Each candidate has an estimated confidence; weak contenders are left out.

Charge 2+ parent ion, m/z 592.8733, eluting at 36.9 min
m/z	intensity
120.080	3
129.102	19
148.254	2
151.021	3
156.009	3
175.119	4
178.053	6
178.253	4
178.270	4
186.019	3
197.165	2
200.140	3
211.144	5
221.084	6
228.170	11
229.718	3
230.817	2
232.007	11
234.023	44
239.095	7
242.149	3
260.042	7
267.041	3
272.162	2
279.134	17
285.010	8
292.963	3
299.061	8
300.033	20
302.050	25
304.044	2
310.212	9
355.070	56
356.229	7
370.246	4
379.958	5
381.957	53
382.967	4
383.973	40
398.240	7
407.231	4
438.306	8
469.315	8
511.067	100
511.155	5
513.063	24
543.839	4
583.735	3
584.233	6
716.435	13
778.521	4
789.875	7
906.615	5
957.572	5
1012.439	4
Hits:
- VKQLPLVKPY (tentative, 60%)
Observed mass: 1183.732 Da
Matched peaks:
120.080	3	?
129.102	19	?
148.254	2	?
151.021	3	?
156.009	3	?
175.119	4	?
178.053	6	?
178.253	4	?
178.270	4	?
186.019	3	?
197.165	2	?
200.140	3	?
211.144	5	b2-NH3
221.084	6	?
228.170	11	b2
229.718	3	?
230.817	2	?
232.007	11	?
234.023	44	?
239.095	7	?
242.149	3	?
260.042	7	?
267.041	3	?
272.162	2	?
279.134	17	y2
285.010	8	?
292.963	3	?
299.061	8	?
300.033	20	?
302.050	25	?
304.044	2	?
310.212	9	?
355.070	56	?
356.229	7	b3
370.246	4	?
379.958	5	?
381.957	53	?
382.967	4	?
383.973	40	?
398.240	7	?
407.231	4	y3
438.306	8	?
469.315	8	b4
511.067	100	?
511.155	5	?
513.063	24	?
543.839	4	?
583.735	3	?
584.233	6	?
716.435	13	y6
778.521	4	b7
789.875	7	?
906.615	5	b8
957.572	5	y8
1012.439	4	?

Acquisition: The origin of the sample is Mus musculus. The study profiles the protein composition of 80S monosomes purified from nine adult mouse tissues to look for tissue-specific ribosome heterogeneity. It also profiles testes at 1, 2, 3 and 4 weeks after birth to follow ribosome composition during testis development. Sample conditions: material: brain; time: adult; extract: 80S ribosome (monosome) proteins. Proteins were digested with trypsin. Instrument: Orbitrap Fusion Lumos; fragmentation: HCD.